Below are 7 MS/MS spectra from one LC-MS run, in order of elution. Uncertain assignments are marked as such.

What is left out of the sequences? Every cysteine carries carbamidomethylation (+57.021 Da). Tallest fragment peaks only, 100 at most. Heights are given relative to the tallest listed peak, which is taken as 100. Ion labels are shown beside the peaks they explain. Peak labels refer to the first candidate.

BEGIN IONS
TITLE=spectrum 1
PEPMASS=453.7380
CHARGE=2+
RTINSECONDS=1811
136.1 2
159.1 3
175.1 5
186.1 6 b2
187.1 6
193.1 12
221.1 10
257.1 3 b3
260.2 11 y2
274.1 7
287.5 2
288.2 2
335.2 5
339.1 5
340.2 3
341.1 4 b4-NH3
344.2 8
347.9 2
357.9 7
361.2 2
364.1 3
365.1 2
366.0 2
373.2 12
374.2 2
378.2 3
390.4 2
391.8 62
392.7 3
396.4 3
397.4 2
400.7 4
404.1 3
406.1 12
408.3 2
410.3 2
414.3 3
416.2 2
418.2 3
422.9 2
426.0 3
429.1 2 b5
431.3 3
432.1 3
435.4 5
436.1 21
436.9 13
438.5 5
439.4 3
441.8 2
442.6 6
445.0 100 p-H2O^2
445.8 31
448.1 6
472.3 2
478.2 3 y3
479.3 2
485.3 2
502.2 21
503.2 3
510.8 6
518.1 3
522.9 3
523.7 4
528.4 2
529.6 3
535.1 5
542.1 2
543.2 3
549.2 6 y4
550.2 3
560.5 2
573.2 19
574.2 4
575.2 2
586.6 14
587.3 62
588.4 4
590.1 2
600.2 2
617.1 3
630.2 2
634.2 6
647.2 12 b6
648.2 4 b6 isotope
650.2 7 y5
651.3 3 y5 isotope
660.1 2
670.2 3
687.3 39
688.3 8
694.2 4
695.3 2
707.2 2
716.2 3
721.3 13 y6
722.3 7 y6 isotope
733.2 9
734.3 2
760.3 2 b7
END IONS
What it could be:
#1 ANATAW[Dioxidation]LK: leaning

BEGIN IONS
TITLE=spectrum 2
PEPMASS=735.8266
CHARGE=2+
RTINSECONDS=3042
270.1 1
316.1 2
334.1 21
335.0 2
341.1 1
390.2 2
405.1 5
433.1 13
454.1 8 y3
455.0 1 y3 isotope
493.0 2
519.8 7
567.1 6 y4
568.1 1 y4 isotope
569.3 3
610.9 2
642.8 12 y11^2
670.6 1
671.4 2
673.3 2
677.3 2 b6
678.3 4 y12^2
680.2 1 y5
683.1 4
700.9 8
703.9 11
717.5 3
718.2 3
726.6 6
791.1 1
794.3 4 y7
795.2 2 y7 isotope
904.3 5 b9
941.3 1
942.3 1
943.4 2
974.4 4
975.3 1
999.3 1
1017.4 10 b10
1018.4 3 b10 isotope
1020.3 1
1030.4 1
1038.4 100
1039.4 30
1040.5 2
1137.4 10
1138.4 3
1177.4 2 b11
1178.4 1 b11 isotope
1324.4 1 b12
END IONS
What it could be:
#1 DAM[Dioxidation]VPMGGLLCM[Oxidation]K: tentative
#2 DAMVPM[Dioxidation]GGLLCM[Oxidation]K: doubtful

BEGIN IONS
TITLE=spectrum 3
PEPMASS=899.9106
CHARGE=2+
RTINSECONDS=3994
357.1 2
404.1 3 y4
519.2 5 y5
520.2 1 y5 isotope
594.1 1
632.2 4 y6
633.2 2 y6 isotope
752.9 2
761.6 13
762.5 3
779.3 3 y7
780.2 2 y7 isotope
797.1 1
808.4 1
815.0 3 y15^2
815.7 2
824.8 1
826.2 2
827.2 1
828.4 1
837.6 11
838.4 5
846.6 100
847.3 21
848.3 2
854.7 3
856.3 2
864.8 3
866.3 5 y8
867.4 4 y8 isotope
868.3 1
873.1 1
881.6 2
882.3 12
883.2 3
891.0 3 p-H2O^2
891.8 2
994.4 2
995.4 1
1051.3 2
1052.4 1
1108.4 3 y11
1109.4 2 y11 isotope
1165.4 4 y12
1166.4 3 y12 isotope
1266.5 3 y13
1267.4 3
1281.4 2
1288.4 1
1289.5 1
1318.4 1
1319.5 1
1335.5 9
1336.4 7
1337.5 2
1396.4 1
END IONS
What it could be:
#1 VAW[Oxidation]CTGGGQSFIDSAAR: leaning

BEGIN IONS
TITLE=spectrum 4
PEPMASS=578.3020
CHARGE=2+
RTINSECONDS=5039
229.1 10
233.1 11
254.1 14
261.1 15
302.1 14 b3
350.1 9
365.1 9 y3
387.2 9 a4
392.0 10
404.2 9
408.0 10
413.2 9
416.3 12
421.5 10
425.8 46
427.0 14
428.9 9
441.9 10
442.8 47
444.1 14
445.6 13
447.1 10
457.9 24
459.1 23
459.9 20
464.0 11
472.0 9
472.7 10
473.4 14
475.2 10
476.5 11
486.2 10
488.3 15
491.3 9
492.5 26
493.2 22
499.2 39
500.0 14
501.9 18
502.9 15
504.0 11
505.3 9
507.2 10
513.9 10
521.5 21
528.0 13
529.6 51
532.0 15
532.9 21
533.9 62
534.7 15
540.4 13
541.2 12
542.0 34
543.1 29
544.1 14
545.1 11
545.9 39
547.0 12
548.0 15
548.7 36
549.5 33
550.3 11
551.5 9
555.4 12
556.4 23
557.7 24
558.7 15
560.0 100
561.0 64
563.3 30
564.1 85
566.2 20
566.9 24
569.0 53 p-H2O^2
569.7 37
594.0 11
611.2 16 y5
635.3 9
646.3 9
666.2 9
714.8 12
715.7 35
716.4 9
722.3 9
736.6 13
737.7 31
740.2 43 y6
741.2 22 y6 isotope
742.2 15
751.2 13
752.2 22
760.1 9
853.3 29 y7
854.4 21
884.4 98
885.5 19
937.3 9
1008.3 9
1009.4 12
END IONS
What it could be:
#1 LGMLEM[Oxidation]VFAK with an M+1 precursor: fairly confident

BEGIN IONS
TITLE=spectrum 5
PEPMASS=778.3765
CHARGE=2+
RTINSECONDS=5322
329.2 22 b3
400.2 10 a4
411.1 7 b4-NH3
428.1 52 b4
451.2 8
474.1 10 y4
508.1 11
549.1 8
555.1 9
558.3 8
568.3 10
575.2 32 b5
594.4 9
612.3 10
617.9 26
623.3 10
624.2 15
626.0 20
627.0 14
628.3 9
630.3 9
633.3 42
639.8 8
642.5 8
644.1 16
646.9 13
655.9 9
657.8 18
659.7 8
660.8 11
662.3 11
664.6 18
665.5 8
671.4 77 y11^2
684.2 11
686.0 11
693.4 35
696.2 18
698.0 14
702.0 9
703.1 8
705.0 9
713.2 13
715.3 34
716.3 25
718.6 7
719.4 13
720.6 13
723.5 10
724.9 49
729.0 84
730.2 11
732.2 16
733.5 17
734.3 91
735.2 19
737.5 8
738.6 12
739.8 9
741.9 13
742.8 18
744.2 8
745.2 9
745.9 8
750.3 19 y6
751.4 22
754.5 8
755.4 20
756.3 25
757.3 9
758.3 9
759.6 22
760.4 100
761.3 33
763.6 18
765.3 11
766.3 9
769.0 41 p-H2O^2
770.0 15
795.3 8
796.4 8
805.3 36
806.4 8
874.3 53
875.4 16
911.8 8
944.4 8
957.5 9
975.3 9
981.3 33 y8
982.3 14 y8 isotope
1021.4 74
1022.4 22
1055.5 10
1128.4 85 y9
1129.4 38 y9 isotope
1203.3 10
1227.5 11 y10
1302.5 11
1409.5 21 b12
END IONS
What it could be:
#1 DVNVFCAP[Oxidation]YDLVK: leaning

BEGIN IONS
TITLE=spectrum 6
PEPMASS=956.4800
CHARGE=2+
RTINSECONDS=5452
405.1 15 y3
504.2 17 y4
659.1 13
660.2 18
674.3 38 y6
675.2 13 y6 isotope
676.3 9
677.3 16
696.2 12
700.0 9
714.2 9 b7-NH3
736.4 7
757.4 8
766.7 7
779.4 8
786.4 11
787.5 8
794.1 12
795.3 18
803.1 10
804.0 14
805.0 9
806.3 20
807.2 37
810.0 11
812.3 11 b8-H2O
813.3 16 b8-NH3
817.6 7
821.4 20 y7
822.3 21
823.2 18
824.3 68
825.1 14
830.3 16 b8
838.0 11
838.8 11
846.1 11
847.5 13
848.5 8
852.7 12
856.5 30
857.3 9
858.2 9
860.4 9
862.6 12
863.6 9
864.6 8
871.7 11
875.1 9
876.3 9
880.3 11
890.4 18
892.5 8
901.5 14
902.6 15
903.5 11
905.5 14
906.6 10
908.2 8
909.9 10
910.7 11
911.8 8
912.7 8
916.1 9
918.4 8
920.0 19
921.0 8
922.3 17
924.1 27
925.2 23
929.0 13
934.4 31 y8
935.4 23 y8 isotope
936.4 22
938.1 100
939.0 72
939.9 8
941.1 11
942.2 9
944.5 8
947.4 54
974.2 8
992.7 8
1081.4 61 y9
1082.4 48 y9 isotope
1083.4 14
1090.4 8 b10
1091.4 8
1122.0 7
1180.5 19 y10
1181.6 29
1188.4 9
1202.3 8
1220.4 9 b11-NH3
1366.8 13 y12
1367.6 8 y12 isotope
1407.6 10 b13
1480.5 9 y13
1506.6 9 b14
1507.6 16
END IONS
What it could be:
#1 VTTENGEVFLM[Oxidation]GLVTER with an M+1 precursor: confident

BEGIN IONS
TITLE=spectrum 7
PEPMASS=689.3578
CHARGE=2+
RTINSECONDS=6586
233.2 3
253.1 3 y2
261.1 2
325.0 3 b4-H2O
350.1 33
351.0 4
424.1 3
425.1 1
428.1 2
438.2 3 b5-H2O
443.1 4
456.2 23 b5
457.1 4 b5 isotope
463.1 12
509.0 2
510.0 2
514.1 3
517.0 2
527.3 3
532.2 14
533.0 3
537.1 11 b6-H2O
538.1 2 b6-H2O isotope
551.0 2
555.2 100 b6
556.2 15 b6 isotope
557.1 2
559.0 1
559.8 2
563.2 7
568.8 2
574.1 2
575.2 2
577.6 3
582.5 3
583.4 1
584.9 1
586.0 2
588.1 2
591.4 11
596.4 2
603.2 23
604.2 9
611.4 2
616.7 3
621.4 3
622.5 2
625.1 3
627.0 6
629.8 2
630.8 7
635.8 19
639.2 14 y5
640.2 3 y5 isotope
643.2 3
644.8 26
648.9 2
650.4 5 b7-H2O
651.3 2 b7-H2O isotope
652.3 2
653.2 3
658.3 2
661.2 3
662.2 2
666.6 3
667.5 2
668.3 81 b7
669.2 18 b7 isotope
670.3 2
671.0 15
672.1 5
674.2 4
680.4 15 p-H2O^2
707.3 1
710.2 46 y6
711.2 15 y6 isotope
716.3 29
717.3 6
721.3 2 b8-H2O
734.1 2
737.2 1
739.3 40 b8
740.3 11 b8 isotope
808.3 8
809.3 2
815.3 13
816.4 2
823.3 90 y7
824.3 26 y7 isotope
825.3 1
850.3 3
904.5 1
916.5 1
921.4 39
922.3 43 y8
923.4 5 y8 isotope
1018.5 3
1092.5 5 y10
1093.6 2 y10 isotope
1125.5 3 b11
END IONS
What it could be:
#1 GDLGLVIACLP[Oxidation]YA: tentative

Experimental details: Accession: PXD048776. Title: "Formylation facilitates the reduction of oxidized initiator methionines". Sample source (organism): Escherichia coli. The sample: method: C18 nanoLC, Orbitrap Fusion Lumos, positive mode, DDA CID. Proteolysis was carried out with trypsin. The fragments were produced by CID. Low-resolution MS/MS; allow 0.5 m/z on fragment masses.